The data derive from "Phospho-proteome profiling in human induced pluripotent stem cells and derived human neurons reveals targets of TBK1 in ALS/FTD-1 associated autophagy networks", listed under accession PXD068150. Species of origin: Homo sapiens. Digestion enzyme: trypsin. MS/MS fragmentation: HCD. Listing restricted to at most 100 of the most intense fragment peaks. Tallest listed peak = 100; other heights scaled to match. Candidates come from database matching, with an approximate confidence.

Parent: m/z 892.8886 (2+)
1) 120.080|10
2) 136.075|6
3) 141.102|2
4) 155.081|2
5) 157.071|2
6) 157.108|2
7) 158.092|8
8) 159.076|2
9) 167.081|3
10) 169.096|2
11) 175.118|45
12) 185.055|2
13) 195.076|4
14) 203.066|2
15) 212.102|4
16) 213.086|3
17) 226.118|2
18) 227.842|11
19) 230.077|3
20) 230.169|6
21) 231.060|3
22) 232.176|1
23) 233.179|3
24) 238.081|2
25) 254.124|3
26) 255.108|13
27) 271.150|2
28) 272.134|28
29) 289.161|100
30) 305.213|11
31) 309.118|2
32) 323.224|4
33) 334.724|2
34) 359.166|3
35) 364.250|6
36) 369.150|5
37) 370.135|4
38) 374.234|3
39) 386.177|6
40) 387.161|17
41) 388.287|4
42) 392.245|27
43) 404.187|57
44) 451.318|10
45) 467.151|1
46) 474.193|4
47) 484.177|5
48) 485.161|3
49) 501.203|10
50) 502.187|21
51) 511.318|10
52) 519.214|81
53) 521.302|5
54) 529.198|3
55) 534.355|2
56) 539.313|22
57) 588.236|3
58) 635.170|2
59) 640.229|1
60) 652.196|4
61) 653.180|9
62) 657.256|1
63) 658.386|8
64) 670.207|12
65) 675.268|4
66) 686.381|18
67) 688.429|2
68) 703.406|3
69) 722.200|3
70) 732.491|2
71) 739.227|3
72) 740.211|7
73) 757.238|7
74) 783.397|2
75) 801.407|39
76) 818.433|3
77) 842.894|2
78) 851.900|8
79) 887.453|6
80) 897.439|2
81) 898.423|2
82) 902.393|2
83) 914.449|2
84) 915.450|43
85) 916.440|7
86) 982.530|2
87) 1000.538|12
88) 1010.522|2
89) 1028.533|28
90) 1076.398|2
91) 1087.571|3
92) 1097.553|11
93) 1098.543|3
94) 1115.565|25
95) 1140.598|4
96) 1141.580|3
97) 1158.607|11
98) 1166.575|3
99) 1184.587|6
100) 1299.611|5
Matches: {"(+304.21)-SFFDNISC(+47.98)DDNR": "90%"}
Formula: C67[13C]7H110N18[15N]2O29S
Monoisotopic mass: 1783.7644 Da
Mass error: -1.0 ppm
Intensity explained: 78%
Protein: Protein LSM14 homolog A (LSM14A, Q8ND56)
Location: 368-379
Species: Homo sapiens
Fragment annotation:
* 175.118 = y1
* 289.161 = y2
* 404.187 = y3
* 519.214 = y4
* 670.207 = y5
* 757.238 = y6
* 392.245 = b1
* 539.313 = b2
* 686.381 = b3
* 801.407 = b4
* 915.450 = b5
* 1028.533 = b6
* 1115.565 = b7
* 157.108 = y1-H2O
* 158.092 = y1-NH3
* 271.150 = y2-H2O
* 272.134 = y2-NH3
* 386.177 = y3-H2O
* 387.161 = y3-NH3
* 501.203 = y4-H2O
* 502.187 = y4-NH3
* 652.196 = y5-H2O
* 653.180 = y5-NH3
* 739.227 = y6-H2O
* 740.211 = y6-NH3
* 484.177 = y8-NH3^2
* 521.302 = b2-H2O
* 783.397 = b4-H2O
* 897.439 = b5-H2O
* 898.423 = b5-NH3
* 1010.522 = b6-H2O
* 1097.553 = b7-H2O
* 1098.543 = b7-NH3
* 364.250 = a1
* 511.318 = a2
* 658.386 = a3
* 887.453 = a5
* 1000.538 = a6
* 1087.571 = a7
* 203.066 = int DD-CO
* 230.077 = int DN
* 231.060 = int DD
* 120.080 = Imm-F
* 305.213 = tag ion